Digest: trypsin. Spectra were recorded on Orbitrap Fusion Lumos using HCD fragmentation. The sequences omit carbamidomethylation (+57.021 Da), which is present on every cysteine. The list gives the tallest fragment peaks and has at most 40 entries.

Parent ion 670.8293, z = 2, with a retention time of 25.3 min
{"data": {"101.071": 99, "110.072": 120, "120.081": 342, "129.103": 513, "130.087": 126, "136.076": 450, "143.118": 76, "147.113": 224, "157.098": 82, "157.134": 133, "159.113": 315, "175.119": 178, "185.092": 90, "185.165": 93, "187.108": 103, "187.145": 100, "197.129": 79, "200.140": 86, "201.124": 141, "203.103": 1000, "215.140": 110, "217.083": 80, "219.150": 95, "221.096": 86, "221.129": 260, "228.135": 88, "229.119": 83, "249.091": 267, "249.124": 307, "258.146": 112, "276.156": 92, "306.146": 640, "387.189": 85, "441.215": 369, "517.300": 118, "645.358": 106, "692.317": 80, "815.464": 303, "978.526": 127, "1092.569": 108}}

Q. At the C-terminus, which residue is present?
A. K = lysine.

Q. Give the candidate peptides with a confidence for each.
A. M(+15.99)TNYGLQLQEK
Confidence: 99%
Other possibilities: none

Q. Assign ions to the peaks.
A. 101.07 (imm. Q); 129.10 (y1-H2O); 130.09 (y1-NH3); 136.08 (imm. Y); 147.11 (y1); 185.09 (b2-CH4SO); 221.10 (a2); 249.09 (b2); 258.15 (y2-H2O); 276.16 (y2); 387.19 (y3-NH3); 517.30 (y4); 645.36 (y5); 815.46 (y7); 978.53 (y8); 1092.57 (y9)

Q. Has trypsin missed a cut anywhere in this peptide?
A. None present.